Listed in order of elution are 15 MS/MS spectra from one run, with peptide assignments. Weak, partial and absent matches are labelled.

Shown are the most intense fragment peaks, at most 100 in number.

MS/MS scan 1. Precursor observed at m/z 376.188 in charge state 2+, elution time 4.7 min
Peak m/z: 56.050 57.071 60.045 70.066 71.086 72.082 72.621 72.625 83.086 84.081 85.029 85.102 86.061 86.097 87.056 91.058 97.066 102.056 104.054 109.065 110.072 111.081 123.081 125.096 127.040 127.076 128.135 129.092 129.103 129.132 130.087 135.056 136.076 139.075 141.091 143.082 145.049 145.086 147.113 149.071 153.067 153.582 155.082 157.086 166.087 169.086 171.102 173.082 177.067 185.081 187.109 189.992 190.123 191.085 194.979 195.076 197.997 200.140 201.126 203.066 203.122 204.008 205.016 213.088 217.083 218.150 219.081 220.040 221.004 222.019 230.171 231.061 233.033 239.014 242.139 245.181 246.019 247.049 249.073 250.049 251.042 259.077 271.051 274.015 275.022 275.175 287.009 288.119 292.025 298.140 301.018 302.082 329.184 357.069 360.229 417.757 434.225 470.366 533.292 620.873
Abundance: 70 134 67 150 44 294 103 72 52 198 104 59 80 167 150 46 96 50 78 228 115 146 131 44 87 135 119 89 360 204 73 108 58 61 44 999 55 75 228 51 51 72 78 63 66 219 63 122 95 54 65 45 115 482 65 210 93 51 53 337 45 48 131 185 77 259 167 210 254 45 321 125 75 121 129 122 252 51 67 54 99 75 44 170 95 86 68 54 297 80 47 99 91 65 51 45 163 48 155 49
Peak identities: {"y1": 147.113, "y2": 218.150, "y4": 434.225, "y5": 533.292, "b2": 219.081, "y1-H2O": 129.103, "y1-NH3": 130.087, "y2-H2O": 200.140, "y2-NH3": 201.126, "y3-H2O": 329.184, "a1": 60.045, "a2": 191.085, "imm(V)": 72.082, "imm(K-NH3)": 84.081, "imm(E)": 102.056, "imm(M)": 104.054}
Putative peptide: SMVSEAK
Chance of being right: 95%
Intensity explained: 22%; From protein: Uncharacterized protein (NITMOv2_1004, A0A0K2G8Z6)

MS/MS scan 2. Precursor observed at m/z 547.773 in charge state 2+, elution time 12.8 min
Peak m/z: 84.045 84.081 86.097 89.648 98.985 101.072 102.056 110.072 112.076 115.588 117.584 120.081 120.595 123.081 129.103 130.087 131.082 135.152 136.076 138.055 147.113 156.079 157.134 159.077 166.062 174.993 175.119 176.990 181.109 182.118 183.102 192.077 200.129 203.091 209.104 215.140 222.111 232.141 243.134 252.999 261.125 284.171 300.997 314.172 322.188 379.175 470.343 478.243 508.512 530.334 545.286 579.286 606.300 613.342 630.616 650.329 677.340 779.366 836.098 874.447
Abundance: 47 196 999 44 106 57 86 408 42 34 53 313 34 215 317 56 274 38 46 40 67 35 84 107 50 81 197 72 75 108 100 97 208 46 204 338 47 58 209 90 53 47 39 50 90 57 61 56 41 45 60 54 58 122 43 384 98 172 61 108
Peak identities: nothing assigned
Putative peptide: unassigned

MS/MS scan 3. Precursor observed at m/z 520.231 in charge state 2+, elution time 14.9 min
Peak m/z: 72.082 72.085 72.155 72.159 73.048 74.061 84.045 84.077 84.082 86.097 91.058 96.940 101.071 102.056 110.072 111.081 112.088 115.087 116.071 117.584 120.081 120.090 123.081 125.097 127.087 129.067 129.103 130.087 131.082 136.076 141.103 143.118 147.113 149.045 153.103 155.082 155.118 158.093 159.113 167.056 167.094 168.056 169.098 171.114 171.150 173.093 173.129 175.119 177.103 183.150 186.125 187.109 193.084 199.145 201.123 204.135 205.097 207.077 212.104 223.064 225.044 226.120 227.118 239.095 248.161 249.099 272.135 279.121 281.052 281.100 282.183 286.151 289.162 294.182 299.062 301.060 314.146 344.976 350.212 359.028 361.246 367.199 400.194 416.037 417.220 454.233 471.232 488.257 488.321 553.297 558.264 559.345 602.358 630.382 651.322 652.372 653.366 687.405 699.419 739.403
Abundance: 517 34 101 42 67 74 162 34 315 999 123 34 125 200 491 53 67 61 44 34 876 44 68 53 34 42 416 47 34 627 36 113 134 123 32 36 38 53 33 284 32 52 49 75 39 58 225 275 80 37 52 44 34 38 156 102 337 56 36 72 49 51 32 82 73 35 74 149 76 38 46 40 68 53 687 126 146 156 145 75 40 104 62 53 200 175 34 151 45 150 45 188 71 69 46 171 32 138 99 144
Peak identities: nothing assigned
Putative peptide: no peptide assigned

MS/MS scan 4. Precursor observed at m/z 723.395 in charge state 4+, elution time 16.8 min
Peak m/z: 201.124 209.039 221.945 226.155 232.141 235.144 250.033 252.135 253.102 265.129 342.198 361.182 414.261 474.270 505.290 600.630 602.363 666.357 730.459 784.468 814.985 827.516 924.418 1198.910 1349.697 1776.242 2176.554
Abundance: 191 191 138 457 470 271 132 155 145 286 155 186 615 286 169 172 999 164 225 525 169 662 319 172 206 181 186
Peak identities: nothing assigned
Putative peptide: unassigned

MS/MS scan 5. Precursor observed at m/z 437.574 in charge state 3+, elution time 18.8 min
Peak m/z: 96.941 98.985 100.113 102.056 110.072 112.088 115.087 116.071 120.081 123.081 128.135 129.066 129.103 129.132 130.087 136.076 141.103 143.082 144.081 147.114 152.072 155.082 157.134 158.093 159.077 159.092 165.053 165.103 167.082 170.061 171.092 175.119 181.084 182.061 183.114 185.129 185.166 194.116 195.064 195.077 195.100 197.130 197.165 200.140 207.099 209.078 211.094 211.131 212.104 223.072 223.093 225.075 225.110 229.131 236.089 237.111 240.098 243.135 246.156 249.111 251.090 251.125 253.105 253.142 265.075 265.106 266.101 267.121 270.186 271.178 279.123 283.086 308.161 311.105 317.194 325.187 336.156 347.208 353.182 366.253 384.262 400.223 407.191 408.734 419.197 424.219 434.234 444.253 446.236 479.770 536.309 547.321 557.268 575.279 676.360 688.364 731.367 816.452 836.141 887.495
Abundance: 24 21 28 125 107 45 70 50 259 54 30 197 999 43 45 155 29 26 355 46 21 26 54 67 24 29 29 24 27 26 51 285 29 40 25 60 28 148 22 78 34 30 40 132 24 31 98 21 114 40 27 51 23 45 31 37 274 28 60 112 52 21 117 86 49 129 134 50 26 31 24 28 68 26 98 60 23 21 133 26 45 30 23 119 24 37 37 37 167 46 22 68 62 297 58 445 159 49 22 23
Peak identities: nothing assigned
Putative peptide: unidentified

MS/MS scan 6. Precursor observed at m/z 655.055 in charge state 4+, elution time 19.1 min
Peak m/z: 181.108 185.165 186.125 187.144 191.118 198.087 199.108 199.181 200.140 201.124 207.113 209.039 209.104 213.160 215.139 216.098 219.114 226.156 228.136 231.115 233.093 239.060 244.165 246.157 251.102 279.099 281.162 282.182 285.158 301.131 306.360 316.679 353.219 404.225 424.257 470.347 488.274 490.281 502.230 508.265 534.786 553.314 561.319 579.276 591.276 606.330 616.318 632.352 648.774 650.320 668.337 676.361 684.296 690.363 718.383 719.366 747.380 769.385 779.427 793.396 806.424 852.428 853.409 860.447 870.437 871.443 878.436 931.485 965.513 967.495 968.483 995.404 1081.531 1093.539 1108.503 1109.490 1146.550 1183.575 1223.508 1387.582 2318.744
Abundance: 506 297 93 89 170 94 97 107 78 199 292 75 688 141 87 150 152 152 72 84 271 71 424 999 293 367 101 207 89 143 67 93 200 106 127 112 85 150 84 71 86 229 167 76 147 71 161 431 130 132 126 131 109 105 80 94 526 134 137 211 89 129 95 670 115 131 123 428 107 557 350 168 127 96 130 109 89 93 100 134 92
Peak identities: {"y2": 246.157, "y7": 690.363, "y8": 747.380, "y9": 860.447, "y10": 931.485, "y11++": 534.786, "y12++": 616.318, "b2": 279.099, "a2": 251.102, "int(TGG-H2O)": 198.087, "int(TGG)": 216.098}
Putative peptide: YDITGGRYEESDYHAIGSGGKDAR
Chance of being right: 90%
Intensity explained: 26%; From protein: Proteasome subunit beta (prcB, A0A0K2GG69)

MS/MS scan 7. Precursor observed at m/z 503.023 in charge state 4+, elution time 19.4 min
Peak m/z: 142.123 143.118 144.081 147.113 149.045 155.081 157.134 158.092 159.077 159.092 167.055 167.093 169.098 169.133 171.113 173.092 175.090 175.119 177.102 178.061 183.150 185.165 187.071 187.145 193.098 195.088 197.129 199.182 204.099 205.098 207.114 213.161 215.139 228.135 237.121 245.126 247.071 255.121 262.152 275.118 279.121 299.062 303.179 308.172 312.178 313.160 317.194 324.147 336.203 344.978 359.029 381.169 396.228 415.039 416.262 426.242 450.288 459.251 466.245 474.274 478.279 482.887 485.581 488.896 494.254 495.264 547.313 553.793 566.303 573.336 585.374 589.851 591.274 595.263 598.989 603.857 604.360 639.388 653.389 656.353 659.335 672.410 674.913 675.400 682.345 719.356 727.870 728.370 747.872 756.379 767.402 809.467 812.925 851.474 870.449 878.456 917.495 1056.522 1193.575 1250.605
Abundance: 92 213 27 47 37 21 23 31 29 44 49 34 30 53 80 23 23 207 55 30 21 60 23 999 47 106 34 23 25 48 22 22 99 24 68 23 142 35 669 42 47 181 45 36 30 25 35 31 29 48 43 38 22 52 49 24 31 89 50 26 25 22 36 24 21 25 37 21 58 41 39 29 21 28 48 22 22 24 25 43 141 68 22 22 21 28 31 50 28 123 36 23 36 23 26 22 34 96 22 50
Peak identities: {"y1": 175.119, "y2": 262.152, "y7": 917.495, "y7++": 459.251, "y9++": 566.303, "y10++": 659.335, "y11++": 727.870, "y11+++": 485.581, "y12++": 756.379, "y13++": 812.925, "y15+++": 598.989, "b2": 215.139, "y1-NH3": 158.092, "y2-NH3": 245.126, "y11-NH3++": 719.356, "y12-NH3++": 747.872, "b2-H2O": 197.129, "a2": 187.145, "int(IG-CO)": 143.118, "int(GH-CO)": 167.093, "int(IG)": 171.113, "int(GH)": 195.088, "int(IGH)": 308.172, "int(HW)": 324.147, "int(GHW)": 381.169, "int(IGHW)": 494.254, "imm(W)": 159.092, "y11++ 13C": 728.370}
Putative peptide: TIGLIGHWVDQKRQDSR
Chance of being right: 99%
Intensity explained: 55%; From protein: ATP citrate lyase, alpha subunit (aclA, A0A0K2G940)

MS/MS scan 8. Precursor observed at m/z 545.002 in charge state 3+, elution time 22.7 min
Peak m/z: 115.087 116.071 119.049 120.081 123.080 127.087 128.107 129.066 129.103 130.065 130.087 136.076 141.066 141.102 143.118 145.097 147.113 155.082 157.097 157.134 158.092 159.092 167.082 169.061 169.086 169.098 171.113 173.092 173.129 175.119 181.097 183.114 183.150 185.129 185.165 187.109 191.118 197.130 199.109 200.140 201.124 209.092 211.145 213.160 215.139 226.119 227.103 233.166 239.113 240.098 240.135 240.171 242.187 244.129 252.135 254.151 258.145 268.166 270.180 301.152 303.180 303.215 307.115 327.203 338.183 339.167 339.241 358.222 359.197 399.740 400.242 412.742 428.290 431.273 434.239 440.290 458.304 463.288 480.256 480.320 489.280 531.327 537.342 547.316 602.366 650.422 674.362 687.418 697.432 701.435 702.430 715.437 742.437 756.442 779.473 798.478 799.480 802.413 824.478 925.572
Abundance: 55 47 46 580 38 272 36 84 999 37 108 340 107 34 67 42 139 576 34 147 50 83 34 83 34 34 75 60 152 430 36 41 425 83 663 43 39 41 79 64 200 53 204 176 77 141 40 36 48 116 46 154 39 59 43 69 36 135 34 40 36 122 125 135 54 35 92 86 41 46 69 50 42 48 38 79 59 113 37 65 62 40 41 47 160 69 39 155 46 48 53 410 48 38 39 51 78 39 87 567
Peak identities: nothing assigned
Putative peptide: no confident match

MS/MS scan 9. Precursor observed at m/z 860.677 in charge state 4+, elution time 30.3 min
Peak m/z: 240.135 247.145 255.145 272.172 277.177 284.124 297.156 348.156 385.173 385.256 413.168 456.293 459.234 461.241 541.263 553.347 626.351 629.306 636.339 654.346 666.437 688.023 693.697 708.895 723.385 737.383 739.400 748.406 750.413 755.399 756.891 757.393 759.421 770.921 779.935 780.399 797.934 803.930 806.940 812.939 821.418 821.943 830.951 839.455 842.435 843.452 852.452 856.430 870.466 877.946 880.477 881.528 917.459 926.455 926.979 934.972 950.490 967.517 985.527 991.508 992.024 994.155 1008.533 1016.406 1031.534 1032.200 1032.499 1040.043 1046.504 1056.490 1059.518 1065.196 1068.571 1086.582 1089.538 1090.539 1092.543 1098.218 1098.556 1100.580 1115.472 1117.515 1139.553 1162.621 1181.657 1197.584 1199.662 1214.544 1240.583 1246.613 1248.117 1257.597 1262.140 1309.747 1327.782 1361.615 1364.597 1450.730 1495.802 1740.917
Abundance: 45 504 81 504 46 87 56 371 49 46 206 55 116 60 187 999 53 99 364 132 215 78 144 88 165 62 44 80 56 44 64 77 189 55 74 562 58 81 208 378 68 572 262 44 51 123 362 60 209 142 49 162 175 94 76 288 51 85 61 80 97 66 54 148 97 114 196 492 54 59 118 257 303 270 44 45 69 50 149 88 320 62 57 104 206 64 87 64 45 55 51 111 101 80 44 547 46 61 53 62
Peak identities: {"y5": 636.339, "y6": 723.385, "y7": 780.399, "y8": 917.459, "y8++": 459.234, "y9": 1046.504, "y11": 1257.597, "y11++": 629.306, "y13++": 756.891, "y14++": 821.418, "y15++": 877.946, "y16++": 934.972, "y17++": 991.508, "y18++": 1040.043, "y18+++": 693.697, "y25+++": 994.155, "y27+++": 1065.196, "y28+++": 1098.218, "b2": 247.145, "b11": 1361.615, "b20++": 1197.584, "b21++": 1262.140, "y11-NH3": 1240.583, "y16-NH3++": 926.455, "y18-NH3++": 1031.534, "p-NH3++++": 856.430, "y13++ 13C": 757.393, "y28+++ 13C": 1098.556}
Putative peptide: FVVNGERWEEDPLNLERVPNEHGSFNSLR
Chance of being right: 99%
Intensity explained: 34%; From protein: CBM20 domain-containing protein (NITMOv2_3879, A0A0K2GH50)

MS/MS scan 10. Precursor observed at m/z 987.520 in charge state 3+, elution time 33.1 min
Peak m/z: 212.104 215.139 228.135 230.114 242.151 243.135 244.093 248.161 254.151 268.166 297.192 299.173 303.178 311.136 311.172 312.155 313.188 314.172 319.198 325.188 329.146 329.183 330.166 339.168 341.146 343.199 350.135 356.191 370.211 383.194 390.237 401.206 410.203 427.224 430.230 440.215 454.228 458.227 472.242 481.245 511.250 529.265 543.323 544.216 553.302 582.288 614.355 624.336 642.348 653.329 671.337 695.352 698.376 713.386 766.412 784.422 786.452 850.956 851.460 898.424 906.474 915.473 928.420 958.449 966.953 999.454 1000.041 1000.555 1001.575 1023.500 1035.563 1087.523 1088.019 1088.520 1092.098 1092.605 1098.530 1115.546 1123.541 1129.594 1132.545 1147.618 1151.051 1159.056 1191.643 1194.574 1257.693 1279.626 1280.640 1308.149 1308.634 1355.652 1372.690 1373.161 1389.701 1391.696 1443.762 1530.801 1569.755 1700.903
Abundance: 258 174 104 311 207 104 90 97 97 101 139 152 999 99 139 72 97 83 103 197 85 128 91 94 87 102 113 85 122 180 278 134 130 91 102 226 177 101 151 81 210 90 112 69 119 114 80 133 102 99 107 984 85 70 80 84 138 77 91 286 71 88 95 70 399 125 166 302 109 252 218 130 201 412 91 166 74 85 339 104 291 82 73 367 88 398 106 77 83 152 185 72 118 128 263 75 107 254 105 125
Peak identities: nothing assigned
Putative peptide: not identified

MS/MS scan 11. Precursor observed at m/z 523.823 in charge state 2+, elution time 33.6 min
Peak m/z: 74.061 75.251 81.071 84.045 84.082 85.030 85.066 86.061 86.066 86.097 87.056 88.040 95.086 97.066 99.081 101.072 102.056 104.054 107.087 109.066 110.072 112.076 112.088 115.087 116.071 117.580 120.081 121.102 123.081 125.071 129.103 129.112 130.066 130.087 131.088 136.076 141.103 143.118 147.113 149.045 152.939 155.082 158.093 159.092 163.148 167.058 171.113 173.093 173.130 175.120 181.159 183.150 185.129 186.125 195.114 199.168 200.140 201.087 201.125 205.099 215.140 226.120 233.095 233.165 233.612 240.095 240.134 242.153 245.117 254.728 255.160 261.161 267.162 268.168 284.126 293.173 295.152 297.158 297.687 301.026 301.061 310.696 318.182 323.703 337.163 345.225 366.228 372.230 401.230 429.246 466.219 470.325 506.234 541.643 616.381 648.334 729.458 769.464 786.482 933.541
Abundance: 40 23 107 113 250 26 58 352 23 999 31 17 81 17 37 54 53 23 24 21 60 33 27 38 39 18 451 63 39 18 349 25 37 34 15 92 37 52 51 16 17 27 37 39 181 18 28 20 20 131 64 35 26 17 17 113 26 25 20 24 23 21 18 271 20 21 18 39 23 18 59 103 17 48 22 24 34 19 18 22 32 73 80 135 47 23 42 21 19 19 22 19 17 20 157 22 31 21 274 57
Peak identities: nothing assigned
Putative peptide: unassigned

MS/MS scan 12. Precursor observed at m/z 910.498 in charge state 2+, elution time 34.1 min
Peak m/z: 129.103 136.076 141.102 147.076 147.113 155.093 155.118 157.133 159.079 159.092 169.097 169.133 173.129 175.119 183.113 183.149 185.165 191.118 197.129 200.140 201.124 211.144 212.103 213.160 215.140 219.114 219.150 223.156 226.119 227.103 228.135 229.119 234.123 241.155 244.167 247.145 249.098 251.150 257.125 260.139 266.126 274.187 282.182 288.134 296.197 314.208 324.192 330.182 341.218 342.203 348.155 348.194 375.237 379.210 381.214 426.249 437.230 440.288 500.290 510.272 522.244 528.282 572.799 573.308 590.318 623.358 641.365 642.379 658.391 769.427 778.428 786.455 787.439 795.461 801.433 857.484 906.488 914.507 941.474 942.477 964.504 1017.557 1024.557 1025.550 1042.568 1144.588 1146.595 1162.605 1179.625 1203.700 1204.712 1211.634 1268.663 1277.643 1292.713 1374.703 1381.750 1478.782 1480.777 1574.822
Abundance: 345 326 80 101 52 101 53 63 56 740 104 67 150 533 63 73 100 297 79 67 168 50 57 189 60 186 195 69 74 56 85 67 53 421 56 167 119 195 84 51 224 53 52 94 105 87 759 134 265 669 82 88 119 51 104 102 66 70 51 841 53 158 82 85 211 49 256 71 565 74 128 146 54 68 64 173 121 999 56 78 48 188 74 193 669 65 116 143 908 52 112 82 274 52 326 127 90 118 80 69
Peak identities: nothing assigned
Putative peptide: not identified

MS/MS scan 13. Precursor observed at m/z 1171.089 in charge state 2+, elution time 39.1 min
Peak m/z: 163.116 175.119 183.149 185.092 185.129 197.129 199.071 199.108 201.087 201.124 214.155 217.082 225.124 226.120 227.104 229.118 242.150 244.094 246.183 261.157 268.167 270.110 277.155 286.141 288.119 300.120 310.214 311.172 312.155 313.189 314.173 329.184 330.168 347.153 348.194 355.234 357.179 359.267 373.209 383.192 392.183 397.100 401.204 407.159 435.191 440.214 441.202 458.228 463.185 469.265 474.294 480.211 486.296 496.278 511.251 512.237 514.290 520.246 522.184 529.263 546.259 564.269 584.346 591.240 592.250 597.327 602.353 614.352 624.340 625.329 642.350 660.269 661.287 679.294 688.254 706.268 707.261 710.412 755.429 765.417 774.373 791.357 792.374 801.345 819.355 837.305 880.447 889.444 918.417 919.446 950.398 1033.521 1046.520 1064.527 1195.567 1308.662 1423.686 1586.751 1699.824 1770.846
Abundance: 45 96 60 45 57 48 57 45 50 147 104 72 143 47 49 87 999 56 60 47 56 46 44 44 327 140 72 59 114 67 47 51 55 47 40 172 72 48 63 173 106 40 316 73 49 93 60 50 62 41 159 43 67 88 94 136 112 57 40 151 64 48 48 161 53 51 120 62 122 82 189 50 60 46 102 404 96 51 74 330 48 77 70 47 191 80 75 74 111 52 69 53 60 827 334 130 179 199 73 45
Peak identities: {"y2": 246.183, "y3": 359.267, "y4": 474.294, "y5": 602.353, "y6": 765.417, "y7": 880.447, "y9": 1064.527, "y10": 1195.567, "y11": 1308.662, "y12": 1423.686, "y13": 1586.751, "y14": 1699.824, "y15": 1770.846, "b2": 242.150, "b3": 355.234, "b6": 642.350, "b7": 755.429, "b9": 1033.521, "y5-H2O": 584.346, "y9-H2O": 1046.520, "b2-NH3": 225.124, "b6-H2O": 624.340, "b6-NH3": 625.329, "a2": 214.155, "a6": 614.352, "int(PS)": 185.092, "int(AL)": 185.129, "int(SE-H2O)": 199.071, "int(EA)": 201.087, "int(IS)": 201.124, "int(SE)": 217.082, "int(DI)": 229.118, "int(QD)": 244.094, "int(SEA-H2O)": 270.110, "int(LY)": 277.155, "int(SEA)": 288.119, "int(PSD)": 300.120, "int(QIS-H2O)": 311.172, "int(ISE-H2O)": 312.155, "int(EAL)": 314.173, "int(QIS)": 329.184, "int(ISE)": 330.168, "int(ALY)": 348.194, "int(QDL)": 357.179, "int(LYD)": 392.183, "int(ISEA)": 401.204, "int(DYQ)": 407.159, "int(QISE)": 458.228, "int(PSDY)": 463.185, "int(YQDL)": 520.246, "int(DYQD)": 522.184, "int(PSDYQ)": 591.240, "int(PSDYQD)": 706.268}
Putative peptide: IQISEALYDIMPSDYQDLVK
Chance of being right: 99%
Intensity explained: 69%; From protein: Pyruvate:ferredoxin oxidoreductase, beta subunit (porB, A0A0K2G8G1)

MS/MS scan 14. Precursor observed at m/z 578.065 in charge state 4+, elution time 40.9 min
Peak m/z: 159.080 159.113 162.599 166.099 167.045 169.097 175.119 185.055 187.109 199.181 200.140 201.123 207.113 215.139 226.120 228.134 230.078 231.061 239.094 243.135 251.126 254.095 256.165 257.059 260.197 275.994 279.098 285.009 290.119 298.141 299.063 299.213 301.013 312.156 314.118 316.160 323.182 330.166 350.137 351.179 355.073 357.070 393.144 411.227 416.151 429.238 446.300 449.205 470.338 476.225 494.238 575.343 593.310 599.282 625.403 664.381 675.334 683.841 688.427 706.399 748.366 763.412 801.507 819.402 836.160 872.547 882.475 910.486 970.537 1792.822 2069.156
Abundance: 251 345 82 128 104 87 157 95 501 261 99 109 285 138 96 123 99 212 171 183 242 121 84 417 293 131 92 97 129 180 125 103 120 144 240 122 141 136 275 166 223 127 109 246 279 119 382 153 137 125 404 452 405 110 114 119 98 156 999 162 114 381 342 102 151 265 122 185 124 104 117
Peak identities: {"y2": 260.197, "y4": 446.300, "y5": 575.343, "y6": 688.427, "y7": 801.507, "y8": 872.547, "b2": 187.109, "b4": 449.205, "b12++": 683.841, "y4-NH3++": 215.139, "b2-H2O": 169.097, "a2": 159.113, "int(AAI)": 256.165, "int(IES-H2O)": 312.156, "int(IES)": 330.166, "int(SFD)": 350.137, "int(YDN)": 393.144, "int(IESV)": 429.238}
Putative peptide: VSFDVNKLYDNAAAIIESVIK
Chance of being right: 90%
Intensity explained: 36%; From protein: Large ribosomal subunit protein uL1 (rplA, A0A0K2G9K8)

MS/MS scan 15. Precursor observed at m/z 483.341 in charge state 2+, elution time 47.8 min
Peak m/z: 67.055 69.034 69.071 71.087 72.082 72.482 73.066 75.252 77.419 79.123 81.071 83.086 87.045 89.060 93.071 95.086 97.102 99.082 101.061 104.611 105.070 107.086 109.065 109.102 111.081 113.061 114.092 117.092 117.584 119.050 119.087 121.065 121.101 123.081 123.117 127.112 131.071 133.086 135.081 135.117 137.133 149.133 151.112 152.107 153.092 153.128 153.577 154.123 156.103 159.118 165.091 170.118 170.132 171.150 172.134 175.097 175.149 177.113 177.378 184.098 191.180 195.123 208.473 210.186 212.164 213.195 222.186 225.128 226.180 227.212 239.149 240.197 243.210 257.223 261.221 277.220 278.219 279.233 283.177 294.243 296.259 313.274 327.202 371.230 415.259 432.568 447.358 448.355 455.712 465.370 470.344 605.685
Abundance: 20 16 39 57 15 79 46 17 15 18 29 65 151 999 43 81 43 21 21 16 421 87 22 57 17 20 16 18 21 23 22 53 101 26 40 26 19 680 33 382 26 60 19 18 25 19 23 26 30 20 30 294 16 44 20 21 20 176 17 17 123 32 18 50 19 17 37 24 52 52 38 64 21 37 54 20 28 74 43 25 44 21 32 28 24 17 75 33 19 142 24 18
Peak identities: nothing assigned
Putative peptide: no reliable match

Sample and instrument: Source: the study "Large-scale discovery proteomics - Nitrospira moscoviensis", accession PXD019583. The specimen is from Nitrospira moscoviensis. Sample conditions: strain: M-1; genome: NZ_CP011801.1; material: cells; medium: NOB mineral salts medium with nitrite; setting: membrane bioreactor, steady state; extract: membrane protein fraction (DDM solubilised). Digestion: trypsin. The mass spectrometer used for acquisition was Q Exactive.